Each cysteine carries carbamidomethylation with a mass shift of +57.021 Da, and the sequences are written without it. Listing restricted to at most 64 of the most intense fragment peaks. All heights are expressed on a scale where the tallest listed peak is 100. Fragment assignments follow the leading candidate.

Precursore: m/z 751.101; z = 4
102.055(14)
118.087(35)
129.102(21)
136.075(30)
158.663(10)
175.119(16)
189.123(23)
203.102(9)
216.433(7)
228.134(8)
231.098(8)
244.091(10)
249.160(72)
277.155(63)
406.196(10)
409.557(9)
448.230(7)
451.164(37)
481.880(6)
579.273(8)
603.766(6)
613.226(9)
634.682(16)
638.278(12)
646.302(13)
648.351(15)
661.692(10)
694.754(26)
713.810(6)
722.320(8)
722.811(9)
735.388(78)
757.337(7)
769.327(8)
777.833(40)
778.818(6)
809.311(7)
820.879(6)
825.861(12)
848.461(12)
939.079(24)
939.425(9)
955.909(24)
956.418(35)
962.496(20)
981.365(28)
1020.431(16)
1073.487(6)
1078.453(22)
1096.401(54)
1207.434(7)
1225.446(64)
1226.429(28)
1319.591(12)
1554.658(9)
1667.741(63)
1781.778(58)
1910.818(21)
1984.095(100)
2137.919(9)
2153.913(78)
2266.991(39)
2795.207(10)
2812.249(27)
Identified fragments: 118.09: y1, 189.12: y2, 648.35: y6, 735.39: y7, 848.46: y8, 231.10: b2, 713.81: b12²⁺, 1554.66: b13, 777.83: b13²⁺, 1667.74: b14, 1781.78: b15, 1910.82: b16, 955.91: b16²⁺, 1020.43: b17²⁺, 2153.91: b18, 2266.99: b19, 769.33: b13-NH3²⁺, 825.86: b14-NH3²⁺, 2795.21: b24-H2O, 203.10: a2, 102.06: immonium E, 956.42: b16²⁺ isotope
Candidate sequences:
#1 TEENKIQHN(deam)GNCQLNEENLSTKTEAV (about even, 60%)
#2 TEEN(deam)KIQHNGNCQLNEENLSTKTEAV (less likely, 10%)
#3 TEENKIQHNGN(deam)CQLNEENLSTKTEAV (less likely, 10%)

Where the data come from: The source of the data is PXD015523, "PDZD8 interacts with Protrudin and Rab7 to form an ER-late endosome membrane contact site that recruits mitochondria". Species: Homo sapiens. The sample: strain: HCT116; material: cells; treatment: DSP crosslinking; extract: immunoprecipitation, on-bead tryptic digest. Digest: trypsin. The data come from Q Exactive Plus. Multiply charged fragments may be listed at their singly charged m/z, since the data were charge-deconvoluted.